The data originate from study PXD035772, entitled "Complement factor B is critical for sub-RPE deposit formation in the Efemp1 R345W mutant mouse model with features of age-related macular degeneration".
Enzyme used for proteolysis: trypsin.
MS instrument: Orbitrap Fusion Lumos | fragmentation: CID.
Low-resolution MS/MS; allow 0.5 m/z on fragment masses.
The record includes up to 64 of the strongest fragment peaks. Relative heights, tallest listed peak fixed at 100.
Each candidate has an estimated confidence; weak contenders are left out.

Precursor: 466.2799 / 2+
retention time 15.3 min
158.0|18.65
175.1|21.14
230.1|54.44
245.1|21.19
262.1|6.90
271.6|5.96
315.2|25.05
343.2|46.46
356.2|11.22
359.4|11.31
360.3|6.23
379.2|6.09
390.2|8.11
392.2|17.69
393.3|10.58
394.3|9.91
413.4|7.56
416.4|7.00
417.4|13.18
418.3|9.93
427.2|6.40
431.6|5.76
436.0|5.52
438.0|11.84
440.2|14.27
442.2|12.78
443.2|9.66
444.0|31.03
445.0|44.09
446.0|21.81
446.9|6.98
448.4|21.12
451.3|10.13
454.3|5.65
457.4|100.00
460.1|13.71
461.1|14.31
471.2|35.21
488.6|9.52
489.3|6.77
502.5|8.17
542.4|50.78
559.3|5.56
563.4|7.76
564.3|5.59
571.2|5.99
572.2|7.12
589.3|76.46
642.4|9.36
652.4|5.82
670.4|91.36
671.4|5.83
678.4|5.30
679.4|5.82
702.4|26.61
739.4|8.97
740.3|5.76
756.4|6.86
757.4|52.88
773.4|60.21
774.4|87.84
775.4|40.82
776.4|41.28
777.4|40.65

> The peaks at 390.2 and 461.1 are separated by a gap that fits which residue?
Observed 70.9, residue mass 71.0, matched to alanine (A).

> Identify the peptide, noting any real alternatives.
{"[TMT6plex]-LQAAGSR": "98%"}

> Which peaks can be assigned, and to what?
175.1 y1; 262.1 y2; 390.2 y4; 461.1 y5; 589.3 y6; 343.2 b1; 471.2 b2; 542.4 b3; 670.4 b5; 757.4 b6; 245.1 y2-NH3; 571.2 y6-H2O; 572.2 y6-NH3; 454.3 b2-NH3; 652.4 b5-H2O; 739.4 b6-H2O; 315.2 a1; 642.4 a5; 457.4 precursor-H2O(2+); 671.4 b5 isotope